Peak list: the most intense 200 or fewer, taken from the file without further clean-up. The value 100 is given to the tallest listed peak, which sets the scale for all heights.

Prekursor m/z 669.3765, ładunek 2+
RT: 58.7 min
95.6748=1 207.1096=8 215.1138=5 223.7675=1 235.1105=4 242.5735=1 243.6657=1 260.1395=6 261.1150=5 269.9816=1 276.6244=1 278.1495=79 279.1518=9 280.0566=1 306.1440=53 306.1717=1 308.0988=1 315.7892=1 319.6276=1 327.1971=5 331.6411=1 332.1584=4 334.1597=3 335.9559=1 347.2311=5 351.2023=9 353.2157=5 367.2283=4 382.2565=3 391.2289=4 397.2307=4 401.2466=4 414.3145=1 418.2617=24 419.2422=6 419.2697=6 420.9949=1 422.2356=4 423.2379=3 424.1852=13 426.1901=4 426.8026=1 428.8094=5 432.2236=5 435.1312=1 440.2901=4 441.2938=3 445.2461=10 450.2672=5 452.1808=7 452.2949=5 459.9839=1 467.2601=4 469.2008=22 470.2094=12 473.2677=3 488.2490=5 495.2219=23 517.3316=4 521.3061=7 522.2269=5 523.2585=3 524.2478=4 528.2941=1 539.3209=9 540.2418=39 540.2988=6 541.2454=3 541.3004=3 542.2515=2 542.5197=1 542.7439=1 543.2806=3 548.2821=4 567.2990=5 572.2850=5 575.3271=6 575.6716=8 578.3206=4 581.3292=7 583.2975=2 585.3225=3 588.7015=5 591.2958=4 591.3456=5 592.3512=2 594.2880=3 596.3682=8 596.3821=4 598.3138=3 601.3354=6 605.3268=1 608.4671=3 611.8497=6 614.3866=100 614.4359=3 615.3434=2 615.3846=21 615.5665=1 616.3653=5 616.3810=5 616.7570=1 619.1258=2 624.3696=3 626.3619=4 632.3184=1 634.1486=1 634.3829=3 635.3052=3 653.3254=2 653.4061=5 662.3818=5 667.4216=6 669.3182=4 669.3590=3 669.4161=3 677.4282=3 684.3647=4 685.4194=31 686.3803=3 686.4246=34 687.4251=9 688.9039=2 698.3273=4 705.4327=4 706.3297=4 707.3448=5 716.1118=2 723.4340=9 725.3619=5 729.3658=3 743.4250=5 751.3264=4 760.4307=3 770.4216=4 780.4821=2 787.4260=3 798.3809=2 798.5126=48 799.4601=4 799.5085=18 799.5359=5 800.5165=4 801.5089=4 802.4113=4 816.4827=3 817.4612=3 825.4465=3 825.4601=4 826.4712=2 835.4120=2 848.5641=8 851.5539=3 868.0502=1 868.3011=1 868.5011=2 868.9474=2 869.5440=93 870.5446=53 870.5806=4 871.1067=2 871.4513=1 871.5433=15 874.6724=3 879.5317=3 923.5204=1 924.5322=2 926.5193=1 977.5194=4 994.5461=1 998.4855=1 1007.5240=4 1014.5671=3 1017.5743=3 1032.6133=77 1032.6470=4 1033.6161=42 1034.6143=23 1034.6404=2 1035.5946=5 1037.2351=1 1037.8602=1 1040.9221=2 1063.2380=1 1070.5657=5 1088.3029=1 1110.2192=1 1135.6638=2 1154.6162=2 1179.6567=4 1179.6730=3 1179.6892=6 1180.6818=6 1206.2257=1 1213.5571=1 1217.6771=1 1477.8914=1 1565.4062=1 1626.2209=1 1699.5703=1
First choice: (+57.02)-TFYALAPVATVK - fairly confident
PTMs: carbamidomethylation on the N-terminus | Calculated mass: 1336.7391 Da | Matched intensity: 56% | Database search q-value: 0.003 | Species: Homo sapiens | Residues whose order the peaks leave open: T10-K12
Marked peaks: y6 (614.3866), y9 (869.5440), a2 (278.1495), y10 (1032.6133), y9 13C (870.5446), b2 (306.1440), y8 (798.5126), y10 13C (1033.6161), b4 (540.2418), y7 (685.4194), y4 (418.2617), y10 13C2 (1034.6143), b3 (469.2008), y6 13C (615.3846), y8 13C (799.5085), a2 13C (279.1518), y11-H2O++ (581.3292), y7-H2O (667.4216), y11 (1179.6892), b4-H2O (522.2269), int ALAP (353.2157), y3 (347.2311), y4-NH3 (401.2466), y5 (517.3316), y8 13C2 (800.5165), y6-H2O (596.3821), b4 13C (541.2454), b5-H2O (635.3052), b5 (653.3254), y8-H2O (780.4821), b4 13C2 (542.2515)

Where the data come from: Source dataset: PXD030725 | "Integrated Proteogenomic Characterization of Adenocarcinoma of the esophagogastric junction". The origin of the sample is Homo sapiens. Sample conditions: material: esophagogastric junction tissue. The protein sample was treated with trypsin for digestion. Mass spectrometer used: autoflex.